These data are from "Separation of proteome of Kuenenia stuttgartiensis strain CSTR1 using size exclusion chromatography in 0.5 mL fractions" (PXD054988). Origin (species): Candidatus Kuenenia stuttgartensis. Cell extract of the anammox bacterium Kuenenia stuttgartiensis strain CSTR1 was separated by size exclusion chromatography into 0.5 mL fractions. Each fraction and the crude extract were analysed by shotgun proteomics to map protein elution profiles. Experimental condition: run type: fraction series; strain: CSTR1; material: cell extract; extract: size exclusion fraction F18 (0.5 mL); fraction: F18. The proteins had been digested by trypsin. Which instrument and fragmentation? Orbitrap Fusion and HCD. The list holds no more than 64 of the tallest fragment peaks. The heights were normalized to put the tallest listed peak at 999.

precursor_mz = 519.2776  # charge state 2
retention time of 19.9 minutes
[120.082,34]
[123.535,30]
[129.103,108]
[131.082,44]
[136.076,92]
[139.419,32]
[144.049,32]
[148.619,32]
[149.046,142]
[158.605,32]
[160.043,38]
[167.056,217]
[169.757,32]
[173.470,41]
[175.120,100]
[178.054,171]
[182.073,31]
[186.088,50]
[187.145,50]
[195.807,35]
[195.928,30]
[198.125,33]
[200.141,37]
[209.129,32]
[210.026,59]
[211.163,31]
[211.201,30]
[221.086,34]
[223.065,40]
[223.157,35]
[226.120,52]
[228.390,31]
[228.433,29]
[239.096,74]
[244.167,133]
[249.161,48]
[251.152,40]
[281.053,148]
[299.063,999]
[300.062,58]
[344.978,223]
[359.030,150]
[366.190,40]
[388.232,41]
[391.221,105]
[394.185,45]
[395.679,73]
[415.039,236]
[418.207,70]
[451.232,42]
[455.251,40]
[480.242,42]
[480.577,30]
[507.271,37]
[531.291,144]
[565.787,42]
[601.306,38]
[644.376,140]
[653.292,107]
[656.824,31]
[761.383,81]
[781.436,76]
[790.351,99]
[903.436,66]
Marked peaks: 175.120 (y1+) | 186.088 (b3+) | 366.190 (a5+) | 391.221 (y7++) | 394.185 (b5+) | 418.207 (y4+) | 455.251 (y9++) | 507.271 (b6+) | 531.291 (y5+) | 644.376 (y6+) | 781.436 (y7+)
Rank 1: GAGAHLLGGER [99%]
Modified residues: none; Calculated mass: 1036.5414 Da; Share of listed intensity explained: 16%; Bonds covered: 7 of 10; Order not fixed by the main ion series: G1-A2, G8-E10